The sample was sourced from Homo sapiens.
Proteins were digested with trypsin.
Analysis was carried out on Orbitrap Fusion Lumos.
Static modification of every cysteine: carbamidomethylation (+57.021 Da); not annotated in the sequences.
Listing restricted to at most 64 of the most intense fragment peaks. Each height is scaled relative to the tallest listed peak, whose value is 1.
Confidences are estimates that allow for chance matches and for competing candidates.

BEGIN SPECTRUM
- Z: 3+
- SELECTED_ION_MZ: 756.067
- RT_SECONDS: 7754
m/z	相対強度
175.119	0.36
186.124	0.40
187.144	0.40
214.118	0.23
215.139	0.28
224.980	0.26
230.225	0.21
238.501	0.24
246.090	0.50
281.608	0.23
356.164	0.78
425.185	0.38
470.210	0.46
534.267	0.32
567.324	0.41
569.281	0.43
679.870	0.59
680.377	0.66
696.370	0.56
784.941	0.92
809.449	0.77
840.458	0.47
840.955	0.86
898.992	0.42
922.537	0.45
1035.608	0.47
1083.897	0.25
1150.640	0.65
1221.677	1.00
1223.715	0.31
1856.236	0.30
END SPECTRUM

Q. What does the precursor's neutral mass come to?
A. Taking the proton mass 1.00728 off the m/z and then multiplying by 3 gives 2265.179 Da.

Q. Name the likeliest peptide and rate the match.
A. (pyro)-QLMNVEPIHADILLETYKR
Match confidence: confident

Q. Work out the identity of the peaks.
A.
y1 175.119
y4 567.324
y5 696.370
y6 809.449
y7 922.537
y8 1035.608
y9 1150.640
y10 1221.677
y11++ 679.870
y13++ 784.941
y15++ 898.992
b3 356.164
b4 470.210
b5 569.281
y14-H2O++ 840.458
y14-NH3++ 840.955
int NV-CO 186.124
int NV 214.118
int MN 246.090
int PIHAD 534.267
y11++ isotope 680.377

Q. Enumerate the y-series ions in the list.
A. y1, y4, y5, y6, y7, y8, y9, y10, y11, y13 and y15.

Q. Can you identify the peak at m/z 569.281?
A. Peak at m/z 569.281, assigned b5: the first 5 residues (QLMNV), charge 1+.